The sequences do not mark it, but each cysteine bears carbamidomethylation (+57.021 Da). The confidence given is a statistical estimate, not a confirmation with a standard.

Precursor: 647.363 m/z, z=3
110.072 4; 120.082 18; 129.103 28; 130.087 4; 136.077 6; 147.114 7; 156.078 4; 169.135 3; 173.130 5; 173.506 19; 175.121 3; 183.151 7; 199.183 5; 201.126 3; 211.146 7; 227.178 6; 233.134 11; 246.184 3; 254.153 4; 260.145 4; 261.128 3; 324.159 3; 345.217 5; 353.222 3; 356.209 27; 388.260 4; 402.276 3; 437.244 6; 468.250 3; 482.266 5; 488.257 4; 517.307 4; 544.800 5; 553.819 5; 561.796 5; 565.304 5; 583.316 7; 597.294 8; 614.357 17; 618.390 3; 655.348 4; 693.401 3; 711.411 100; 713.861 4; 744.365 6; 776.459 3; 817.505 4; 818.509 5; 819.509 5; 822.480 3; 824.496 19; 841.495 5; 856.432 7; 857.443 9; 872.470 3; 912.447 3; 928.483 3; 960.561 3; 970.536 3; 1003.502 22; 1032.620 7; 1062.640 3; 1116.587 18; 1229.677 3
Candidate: MKPGVVEDFILPPEIQK [almost certain]
Formula: C90H146N20O25S; Calculated monoisotopic mass: 1939.0489 Da; Intensity explained: 68%; Protein match: Glutamine-dependent NAD(+) synthetase (QNS1, P38795); Position in protein: 133-149; Taxon: Saccharomyces cerevisiae; Observed mass: 1939.067 Da; Cleavage: one end was not made by the enzyme; Stretches of unproven order: M1-K2, P3-D8, I15-Q16
Assignments: {"Imm-F": 120.082, "y1-H2O": 129.103, "y1-NH3": 130.087, "y1": 147.114, "internal LP-CO": 183.151, "internal IL-CO": 199.183, "internal LP": 211.146, "internal IL": 227.178, "internal PGV": 254.153, "b2": 260.145, "internal PPE": 324.159, "internal PGVV": 353.222, "y6(2+)": 356.209, "y3": 388.260, "internal LPPE": 437.244, "internal PEIQ": 468.250, "internal PGVVE": 482.266, "y4": 517.307, "internal PPEIQ": 565.304, "internal PGVVED": 597.294, "y5": 614.357, "b12-NH3(2+)": 655.348, "y6-H2O": 693.401, "y6": 711.411, "y7": 824.496, "b8": 856.432, "prec(2+)": 970.536, "b9": 1003.502, "b10": 1116.587, "b11": 1229.677}

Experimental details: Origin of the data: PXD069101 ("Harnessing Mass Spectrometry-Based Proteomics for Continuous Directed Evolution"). organism=Saccharomyces cerevisiae. Proteins were digested with trypsin. Precursors were fragmented using HCD.